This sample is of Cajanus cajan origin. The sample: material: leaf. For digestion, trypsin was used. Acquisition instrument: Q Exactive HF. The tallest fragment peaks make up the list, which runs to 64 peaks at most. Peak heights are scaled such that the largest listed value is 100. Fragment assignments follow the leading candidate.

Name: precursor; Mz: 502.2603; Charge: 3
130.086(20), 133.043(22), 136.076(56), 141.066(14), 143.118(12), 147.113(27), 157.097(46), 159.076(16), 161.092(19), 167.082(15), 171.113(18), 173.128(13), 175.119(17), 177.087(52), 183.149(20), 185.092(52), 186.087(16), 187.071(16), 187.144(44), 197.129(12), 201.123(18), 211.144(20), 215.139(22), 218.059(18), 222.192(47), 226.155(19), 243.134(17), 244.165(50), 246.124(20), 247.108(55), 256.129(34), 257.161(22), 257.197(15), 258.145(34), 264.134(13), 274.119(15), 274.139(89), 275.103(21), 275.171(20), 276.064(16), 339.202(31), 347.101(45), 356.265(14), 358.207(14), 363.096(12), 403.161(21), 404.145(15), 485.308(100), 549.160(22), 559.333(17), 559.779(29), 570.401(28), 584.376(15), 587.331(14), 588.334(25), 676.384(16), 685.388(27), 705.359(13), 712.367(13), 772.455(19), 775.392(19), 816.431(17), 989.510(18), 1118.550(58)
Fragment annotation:
177.09  y2
274.14  y3
257.20  b2
356.27  b3
570.40  b5
772.46  b7
989.51  b9
1118.55  b10
559.78  b10^2
159.08  y2-H2O
256.13  y3-H2O
347.10  int. C[Carbamidomethyl]GE
363.10  int. SDC[Carbamidomethyl]
133.04  immonium C(cam)
Rank 1: KKVTISDC[Carbamidomethyl]GELPSA
Probability correct: 0.99
PTMs: carbamidomethylation on C8
Explained intensity: 27%
Cleavages seen: 8 of 13
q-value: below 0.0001
Protein: Peptidyl-prolyl cis-trans isomerase (KK1_008268, A0A151U8E3)
Residues: 95-108
Protein's organism: Cajanus cajan
Precursor neutral mass: 1503.759 Da